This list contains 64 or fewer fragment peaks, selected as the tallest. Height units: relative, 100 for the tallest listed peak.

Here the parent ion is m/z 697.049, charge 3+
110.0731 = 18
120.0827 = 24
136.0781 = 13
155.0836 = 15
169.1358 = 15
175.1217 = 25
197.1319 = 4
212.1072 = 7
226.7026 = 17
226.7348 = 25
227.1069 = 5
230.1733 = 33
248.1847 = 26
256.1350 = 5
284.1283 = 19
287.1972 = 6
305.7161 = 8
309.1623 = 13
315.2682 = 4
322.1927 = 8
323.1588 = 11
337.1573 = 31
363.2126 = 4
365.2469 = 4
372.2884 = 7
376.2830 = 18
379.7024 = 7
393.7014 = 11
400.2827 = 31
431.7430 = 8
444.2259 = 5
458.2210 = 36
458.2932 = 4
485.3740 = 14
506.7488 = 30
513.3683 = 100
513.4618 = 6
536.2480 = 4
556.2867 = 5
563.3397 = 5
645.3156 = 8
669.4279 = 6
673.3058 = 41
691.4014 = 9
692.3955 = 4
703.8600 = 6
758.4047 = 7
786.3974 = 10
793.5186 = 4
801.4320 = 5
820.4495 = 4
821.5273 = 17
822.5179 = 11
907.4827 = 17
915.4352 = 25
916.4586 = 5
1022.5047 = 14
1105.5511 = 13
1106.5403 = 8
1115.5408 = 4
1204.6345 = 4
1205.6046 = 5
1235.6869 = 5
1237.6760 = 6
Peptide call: [TMT6plex]-GLLPPNVM[Oxidation]DSEQQIFR
Est. probability: 99%
Modifications: a TMT 6/10/11-plex tag on the N-terminus and oxidation on M8; Intensity explained: 47%; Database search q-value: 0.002; Taxon: Arabidopsis thaliana; Precursor neutral mass: 2088.125 Da; Stretches of unproven order: P4-N6, V7-M8, Q13-I14
Identified fragments: 175.1217 y1, 322.1927 y2, 563.3397 y4, 691.4014 y5, 820.4495 y6, 907.4827 y7, 1022.5047 y8, 287.1972 b1, 400.2827 b2, 513.3683 b3, 821.5273 b6, 1105.5511 y9-64, 372.2884 a2, 485.3740 a3, 793.5186 a6, 309.1623 internal PPN, 458.2210 internal PNVM[Oxidation], 120.0827 imm. F, 230.1733 tag ion, 692.3955 y5 isotope, 822.5179 b6 isotope, 1106.5403 y9-64 isotope

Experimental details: This one is from Arabidopsis thaliana. Experimental condition: material: whole seedlings. Digest: trypsin. Peptides were fragmented with HCD and the spectra were recorded on Q Exactive.